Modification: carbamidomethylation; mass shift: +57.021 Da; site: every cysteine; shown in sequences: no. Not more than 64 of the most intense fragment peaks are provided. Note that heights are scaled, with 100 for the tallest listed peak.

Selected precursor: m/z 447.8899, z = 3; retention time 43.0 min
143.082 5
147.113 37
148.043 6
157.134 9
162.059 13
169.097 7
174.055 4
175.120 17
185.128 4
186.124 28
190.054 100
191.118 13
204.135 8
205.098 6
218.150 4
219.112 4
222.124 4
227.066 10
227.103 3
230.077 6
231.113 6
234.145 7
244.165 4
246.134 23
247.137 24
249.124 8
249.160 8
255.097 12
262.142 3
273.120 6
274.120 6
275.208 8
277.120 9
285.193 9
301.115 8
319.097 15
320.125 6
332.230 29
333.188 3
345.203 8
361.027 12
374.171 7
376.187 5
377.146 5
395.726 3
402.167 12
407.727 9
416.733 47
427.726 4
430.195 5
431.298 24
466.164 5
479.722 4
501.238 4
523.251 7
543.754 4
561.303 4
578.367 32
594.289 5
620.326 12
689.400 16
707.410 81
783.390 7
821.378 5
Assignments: 147.113 (y1 +K); 218.150 (y2 +A); 821.378 (y7); 479.722 (y8 2+ +H); 543.754 (y10 2+ +AG); 143.082 (b2 +AA)
Possible peptides:
1. AAIAGHDGNVW[+31.9898]AK: 35%
Observed mass: 1340.648 Da

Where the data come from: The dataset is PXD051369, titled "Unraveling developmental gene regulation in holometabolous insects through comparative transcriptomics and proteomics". The sample originates from Bombyx mori. Sample conditions: material: whole animal; time: egg, freshly laid (white); stage: egg. Protein cleavage by trypsin. Instrument and fragmentation method: Orbitrap Exploris 480, HCD.